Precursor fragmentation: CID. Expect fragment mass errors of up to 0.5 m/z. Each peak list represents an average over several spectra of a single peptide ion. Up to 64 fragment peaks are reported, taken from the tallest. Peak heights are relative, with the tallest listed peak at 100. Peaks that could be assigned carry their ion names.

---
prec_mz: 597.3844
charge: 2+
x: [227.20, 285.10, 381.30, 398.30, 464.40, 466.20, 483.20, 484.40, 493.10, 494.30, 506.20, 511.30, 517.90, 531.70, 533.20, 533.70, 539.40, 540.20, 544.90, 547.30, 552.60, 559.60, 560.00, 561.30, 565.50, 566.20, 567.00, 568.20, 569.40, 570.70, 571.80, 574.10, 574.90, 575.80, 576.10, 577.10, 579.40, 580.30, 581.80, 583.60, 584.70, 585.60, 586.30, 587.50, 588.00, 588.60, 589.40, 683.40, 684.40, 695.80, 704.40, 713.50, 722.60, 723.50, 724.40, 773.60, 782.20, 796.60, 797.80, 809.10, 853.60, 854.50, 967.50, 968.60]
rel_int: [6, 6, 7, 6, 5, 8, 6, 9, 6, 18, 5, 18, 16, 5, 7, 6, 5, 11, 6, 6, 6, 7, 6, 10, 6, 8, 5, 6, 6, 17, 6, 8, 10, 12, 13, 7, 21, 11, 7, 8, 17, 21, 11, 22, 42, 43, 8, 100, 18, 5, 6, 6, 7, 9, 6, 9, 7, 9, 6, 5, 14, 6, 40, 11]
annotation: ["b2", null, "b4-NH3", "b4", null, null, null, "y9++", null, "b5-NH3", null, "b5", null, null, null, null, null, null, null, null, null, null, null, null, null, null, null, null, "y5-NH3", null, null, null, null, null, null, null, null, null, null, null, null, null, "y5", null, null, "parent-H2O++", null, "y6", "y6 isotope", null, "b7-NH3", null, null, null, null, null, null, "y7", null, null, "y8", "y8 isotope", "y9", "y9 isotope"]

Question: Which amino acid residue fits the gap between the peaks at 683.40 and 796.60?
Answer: The separation is 113.20, consistent with leucine or isoleucine (L/I) at residue mass 113.08.

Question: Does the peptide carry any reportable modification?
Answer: No, none to report.

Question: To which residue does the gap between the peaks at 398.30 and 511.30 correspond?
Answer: A gap of 113.00 fits leucine or isoleucine (L/I), residue mass 113.08.

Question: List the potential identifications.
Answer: LLNGLPLNLVK
Match probability: 99%

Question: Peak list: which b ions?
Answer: b2, b4 and b5.

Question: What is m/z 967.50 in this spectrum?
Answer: Identity of m/z 967.50: y9 - the last 9 residues (NGLPLNLVK), charge 1+.